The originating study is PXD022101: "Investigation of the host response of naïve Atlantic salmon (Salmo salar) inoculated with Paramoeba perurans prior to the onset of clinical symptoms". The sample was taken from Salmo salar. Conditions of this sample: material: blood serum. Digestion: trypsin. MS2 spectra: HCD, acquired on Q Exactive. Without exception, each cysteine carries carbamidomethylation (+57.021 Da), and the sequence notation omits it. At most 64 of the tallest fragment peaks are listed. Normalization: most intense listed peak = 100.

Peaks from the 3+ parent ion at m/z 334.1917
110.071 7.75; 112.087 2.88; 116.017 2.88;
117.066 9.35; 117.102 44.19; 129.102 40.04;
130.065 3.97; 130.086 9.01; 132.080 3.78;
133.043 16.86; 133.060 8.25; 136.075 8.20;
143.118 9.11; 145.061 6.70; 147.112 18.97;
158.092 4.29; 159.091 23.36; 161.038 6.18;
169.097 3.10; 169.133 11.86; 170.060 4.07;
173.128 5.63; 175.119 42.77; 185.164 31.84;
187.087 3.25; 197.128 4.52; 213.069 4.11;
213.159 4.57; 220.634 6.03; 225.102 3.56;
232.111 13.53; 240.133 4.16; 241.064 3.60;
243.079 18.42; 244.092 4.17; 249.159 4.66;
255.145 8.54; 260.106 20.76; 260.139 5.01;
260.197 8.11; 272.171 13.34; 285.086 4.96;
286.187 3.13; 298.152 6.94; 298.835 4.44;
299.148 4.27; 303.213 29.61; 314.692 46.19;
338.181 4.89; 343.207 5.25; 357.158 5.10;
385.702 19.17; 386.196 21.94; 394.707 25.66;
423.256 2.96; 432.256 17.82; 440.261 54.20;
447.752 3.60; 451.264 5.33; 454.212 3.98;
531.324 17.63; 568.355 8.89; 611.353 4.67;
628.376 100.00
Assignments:
| m/z | ion |
|---|---|
| 175.119 | y1+ +R |
| 303.213 | y2+ +K |
| 432.256 | y3+ +E |
| 531.324 | y4+ +V |
| 628.376 | y5+ +P |
| 314.692 | y5++ |
| 394.707 | y6++ +C |
| 213.159 | b2+ +IV |
| 158.092 | y1-NH3+ |
| 286.187 | y2-NH3+ |
| 611.353 | y5-NH3+ |
| 385.702 | y6-H2O++ |
| 386.196 | y6-NH3++ |
| 185.164 | a2+ |
| 169.133 | internal PV-CO |
| 197.128 | internal PV |
| 232.111 | internal VC-CO |
| 260.106 | internal VC |
| 357.158 | internal VCP |
| 112.087 | immonium R-NH3 |
| 133.043 | immonium C(cam) |
Rank 1: IVCPVEKR, probability 0.99
Modified residues: only the fixed ones
Molecular formula: C43H77N13O12S
Monoisotopic mass: 999.5535 Da
Share of listed intensity explained: 52%
Backbone bonds with an ion: 6 of 7
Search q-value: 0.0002